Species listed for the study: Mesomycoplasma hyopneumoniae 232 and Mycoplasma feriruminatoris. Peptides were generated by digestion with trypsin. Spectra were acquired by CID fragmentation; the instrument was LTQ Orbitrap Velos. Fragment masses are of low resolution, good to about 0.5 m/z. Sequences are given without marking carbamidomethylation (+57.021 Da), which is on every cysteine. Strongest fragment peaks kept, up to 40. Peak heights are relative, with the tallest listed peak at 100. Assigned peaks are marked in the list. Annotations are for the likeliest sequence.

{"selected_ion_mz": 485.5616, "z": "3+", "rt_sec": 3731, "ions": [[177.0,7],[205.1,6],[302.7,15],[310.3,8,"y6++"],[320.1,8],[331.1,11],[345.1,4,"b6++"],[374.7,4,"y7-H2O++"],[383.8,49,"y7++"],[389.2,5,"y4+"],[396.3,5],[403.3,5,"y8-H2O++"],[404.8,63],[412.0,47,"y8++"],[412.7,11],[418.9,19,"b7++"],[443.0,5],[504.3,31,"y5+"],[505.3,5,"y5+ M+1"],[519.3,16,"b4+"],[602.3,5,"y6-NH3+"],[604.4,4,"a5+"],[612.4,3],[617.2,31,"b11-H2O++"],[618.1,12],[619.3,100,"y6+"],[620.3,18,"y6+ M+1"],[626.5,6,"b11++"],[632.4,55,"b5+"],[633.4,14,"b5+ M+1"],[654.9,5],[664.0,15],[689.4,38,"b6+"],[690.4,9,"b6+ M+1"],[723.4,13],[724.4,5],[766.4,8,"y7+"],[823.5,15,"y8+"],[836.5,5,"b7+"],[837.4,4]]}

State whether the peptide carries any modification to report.
No modification to report.

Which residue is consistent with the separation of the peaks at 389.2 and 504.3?
Gap 115.1: aspartate (D), residue mass 115.0.

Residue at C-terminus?
Residue: lysine (K).

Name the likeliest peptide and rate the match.
1. FHYAIGFDDNAGK [secure, 99%]

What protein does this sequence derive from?
Uncharacterized protein (mhp493, Q600G2, Mesomycoplasma hyopneumoniae), residues 925 to 937.